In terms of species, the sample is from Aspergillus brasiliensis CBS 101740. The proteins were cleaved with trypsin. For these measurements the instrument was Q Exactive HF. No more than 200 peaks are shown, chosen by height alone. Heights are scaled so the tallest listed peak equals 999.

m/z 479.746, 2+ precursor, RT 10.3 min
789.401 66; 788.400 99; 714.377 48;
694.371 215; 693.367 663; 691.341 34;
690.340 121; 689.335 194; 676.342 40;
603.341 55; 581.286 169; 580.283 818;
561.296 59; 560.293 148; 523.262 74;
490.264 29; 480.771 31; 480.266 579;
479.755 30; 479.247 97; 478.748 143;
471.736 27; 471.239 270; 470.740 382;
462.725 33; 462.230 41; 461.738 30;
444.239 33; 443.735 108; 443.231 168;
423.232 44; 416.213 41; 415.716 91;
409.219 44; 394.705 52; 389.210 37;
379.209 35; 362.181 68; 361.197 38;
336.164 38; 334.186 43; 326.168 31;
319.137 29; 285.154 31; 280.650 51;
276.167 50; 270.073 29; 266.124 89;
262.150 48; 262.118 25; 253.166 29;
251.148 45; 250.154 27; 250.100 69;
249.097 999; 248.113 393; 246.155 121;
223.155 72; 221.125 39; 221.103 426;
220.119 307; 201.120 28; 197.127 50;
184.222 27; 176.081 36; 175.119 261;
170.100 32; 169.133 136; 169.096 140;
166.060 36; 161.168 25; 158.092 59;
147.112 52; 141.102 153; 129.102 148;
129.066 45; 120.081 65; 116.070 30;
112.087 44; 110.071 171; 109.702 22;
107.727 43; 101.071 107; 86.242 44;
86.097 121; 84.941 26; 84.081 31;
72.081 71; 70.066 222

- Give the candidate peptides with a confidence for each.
  QHIGNFSR, 0.99

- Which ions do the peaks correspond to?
  86.097 (imm(L/I)), 101.071 (a(1)), 110.071 (imm(H)), 112.087 (imm(R-NH3)), 120.081 (imm(F)), 158.092 (y(1)-NH3), 175.119 (y(1)), 223.155 (internal HI-CO), 248.113 (b(2)-H2O), 249.097 (b(2)-NH3), 250.100 (b(2)-NH3 M+1), 251.148 (internal HI), 262.118 (internal NF), 262.150 (y(2)), 266.124 (b(2)), 285.154 (internal IGN), 319.137 (internal GNF), 361.197 (b(3)-H2O), 362.181 (b(3)-NH3), 379.209 (b(3)), 409.219 (y(3)), 415.716 (y(7)++), 470.740 (precursor-H2O++), 471.239 (precursor-H2O++ M+1), 471.736 (precursor-H2O++ M+2), 523.262 (y(4)), 580.283 (y(5)), 581.286 (y(5) M+1), 676.342 (y(6)-NH3), 693.367 (y(6)), 694.371 (y(6) M+1)
Probably co-isolated: APVEHFTR (2+, m/z 478.75): 169.096 (b(2)), 276.167 (y(2)), 423.232 (y(3)), 560.293 (y(4)), 689.335 (y(5)), 788.400 (y(6))